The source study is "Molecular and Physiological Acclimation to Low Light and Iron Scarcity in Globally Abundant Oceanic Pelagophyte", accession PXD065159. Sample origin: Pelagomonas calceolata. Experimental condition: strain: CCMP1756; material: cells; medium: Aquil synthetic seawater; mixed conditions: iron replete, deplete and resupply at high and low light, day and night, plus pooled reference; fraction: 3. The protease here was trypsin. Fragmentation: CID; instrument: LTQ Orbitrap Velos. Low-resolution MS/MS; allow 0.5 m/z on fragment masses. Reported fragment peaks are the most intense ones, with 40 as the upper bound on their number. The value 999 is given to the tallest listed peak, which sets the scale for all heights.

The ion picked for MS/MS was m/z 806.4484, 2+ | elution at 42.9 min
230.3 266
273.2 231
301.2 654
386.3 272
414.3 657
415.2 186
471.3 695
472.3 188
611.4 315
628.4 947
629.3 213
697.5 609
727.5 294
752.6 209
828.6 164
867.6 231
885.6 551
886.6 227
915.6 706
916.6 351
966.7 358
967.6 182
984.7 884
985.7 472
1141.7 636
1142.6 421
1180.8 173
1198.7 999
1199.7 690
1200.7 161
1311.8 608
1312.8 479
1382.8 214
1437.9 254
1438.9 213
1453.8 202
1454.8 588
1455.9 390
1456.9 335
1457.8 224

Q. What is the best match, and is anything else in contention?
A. {"[TMT6plex]-ALGPESTVPVQER": "99%"}

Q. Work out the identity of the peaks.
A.
ion	m/z
y5	628.4
y6	727.5
y7	828.6
y8	915.6
y10	1141.7
y11	1198.7
y12	1311.8
b1	301.2
b2	414.3
b3	471.3
b5	697.5
b7	885.6
b8	984.7
b10	1180.8
b12	1437.9
y5-NH3	611.4
b7-H2O	867.6
a1	273.2
a2	386.3
b3 isotope	472.3
y5 isotope	629.3
b7 isotope	886.6
y8 isotope	916.6
b8 isotope	985.7
y10 isotope	1142.6
y11 isotope	1199.7
y12 isotope	1312.8
b12 isotope	1438.9

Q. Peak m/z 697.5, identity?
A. m/z 697.5 = b5; the first 5 residues (ALGPE), charge 1+.

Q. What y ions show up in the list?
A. y5, y6, y7, y8, y10, y11 and y12.

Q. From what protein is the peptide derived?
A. Suppressor of forked domain-containing protein (PECAL_2P13040, A0A8J2WW79), residues 492 to 504.

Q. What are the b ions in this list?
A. b1, b2, b3, b5, b7, b8, b10 and b12.